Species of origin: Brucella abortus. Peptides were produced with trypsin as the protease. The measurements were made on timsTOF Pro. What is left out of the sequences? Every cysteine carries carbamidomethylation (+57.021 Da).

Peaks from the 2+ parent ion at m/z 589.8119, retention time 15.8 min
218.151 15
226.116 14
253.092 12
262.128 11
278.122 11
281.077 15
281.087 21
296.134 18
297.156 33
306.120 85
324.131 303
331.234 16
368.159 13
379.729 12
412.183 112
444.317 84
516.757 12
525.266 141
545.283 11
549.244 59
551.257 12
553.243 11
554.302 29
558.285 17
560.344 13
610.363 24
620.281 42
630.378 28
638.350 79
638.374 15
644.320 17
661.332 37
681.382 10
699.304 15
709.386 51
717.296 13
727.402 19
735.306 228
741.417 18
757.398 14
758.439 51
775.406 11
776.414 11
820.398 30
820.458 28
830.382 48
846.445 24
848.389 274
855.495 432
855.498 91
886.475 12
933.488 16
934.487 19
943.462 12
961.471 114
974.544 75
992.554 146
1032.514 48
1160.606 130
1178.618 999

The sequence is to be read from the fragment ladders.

At charge 2+, a precursor m/z of 589.8119 gives a neutral mass of 1177.609 Da.

From a start of water plus a proton (19.018), the y ions read from the C-terminal end:
y2 218.151: +199.133 = a gap that fits A + K (order open)
y3 331.234: +113.083 = L/I
y4 444.317: +113.083 = L/I
y? 630.378: +186.061 = a gap that fits W, or A + D, or E + G (order open)
y? 758.439: +128.061 = Q
y? 855.495: +97.056 = P
y? 992.554: +137.059 = H
Gap from the last y ion to MH+: 186.06 = a gap that fits W, or A + D, or E + G (order open)

b ions: N-terminus first, starting mass one proton (1.007):
b? 324.131: +323.124 = a gap that fits H + W (order open)
b? 549.244: +225.113 = a gap that fits P + Q (order open)
b? 620.281: +71.037 = A
b? 735.306: +115.025 = D
b? 848.389: +113.083 = L/I
b? 961.471: +113.082 = L/I
b? 1032.514: +71.043 = A
Gap between the last b ion and the whole peptide (MH+, less water): 128.09 = K

These steps get as far as [186.06 Da]HPQADLLAK, leaving the gaps open. L is written for L/I.

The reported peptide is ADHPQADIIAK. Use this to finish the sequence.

Gap 186.06 -> AD (186.064)
The peptide's calculated mass is 1177.609 Da.

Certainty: 99%
Interpreted peaks: 1178.618 parent | 855.495 y8 | 324.131 b3 | 848.389 b8 | 735.306 b7 | 992.554 y9 | 525.266 internal PQADI | 961.471 b9 | 412.183 internal PQAD | 306.120 b3-H2O | 444.317 y4 | 638.350 internal PQADII | 974.544 y9-H2O | 549.244 b5 | 758.439 y7 | 1032.514 b10 | 830.382 b8-H2O | 620.281 b6 | 297.156 internal PQA | 820.398 a8 | 554.302 y10++ | 630.378 y6 | 741.417 y7-NH3 | 296.134 a3 | 331.234 y3 | 218.151 y2 | 717.296 b7-H2O | 368.159 b7++ | 379.729 y7++ | 943.462 b9-H2O | 253.092 internal DH | 516.757 b10++ | 545.283 y10-H2O++